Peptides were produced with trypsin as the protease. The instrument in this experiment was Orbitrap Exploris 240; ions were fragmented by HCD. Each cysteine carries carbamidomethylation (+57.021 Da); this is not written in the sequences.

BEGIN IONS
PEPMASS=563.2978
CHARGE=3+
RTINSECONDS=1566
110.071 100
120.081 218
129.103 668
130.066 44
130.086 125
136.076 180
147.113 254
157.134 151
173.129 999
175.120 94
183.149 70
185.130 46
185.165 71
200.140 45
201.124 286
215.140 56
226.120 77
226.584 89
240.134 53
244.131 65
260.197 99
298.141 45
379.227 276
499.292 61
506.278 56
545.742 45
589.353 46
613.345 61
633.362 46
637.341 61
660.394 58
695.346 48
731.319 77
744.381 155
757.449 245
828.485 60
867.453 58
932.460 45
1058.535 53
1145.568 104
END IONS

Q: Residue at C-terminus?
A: Lysine, K.

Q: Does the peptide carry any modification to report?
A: None.

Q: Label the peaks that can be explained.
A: y1-H2O 129.103, y1-NH3 130.086, y1 147.113, a2 173.129, b2 201.124, internal APA 240.134, internal DK 244.131, y2 260.197, internal PAE 298.141, y7²⁺ 379.227, y5 589.353, y12²⁺ 637.341, y6 660.394, y14²⁺ 744.381, y7 757.449, y8 828.485, y10 1058.535, y11 1145.568

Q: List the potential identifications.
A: TVVDKSDDAPAETVLK
Estimated confidence: 0.99